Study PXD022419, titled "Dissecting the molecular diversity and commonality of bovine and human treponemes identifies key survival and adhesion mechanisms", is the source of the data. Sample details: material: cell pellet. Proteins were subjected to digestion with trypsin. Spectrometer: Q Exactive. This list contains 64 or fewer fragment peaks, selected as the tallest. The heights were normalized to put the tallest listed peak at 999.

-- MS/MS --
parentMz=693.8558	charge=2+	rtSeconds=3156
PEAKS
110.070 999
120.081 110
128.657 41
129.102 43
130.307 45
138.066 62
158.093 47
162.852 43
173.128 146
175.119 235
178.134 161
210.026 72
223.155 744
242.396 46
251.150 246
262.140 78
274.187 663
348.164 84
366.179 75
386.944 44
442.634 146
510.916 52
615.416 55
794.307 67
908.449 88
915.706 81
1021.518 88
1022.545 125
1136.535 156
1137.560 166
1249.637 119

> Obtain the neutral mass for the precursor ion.
1385.697 Da, from (m/z − 1.00728) × 2.

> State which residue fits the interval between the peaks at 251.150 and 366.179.
They sit 115.029 apart, and that matches aspartate (D) (residue mass 115.027).

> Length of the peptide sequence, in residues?
Number of residues: 12.

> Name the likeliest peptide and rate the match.
1) HIDLSFGVEDVR (prob. 99%)

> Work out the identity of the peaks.
175.119 y1 | 274.187 y2 | 908.449 y8 | 1021.518 y9 | 1249.637 y11 | 251.150 b2 | 366.179 b3 | 158.093 y1-NH3 | 348.164 b3-H2O | 223.155 a2 | 110.070 immonium H | 120.081 immonium F

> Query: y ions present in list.
y1, y2, y8, y9 and y11.

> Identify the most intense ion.
For m/z 110.070, the assignment is immonium H: the immonium ion of histidine.

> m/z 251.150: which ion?
The signal at m/z 251.150 corresponds to b2, namely the first 2 residues (HI), charge 1+.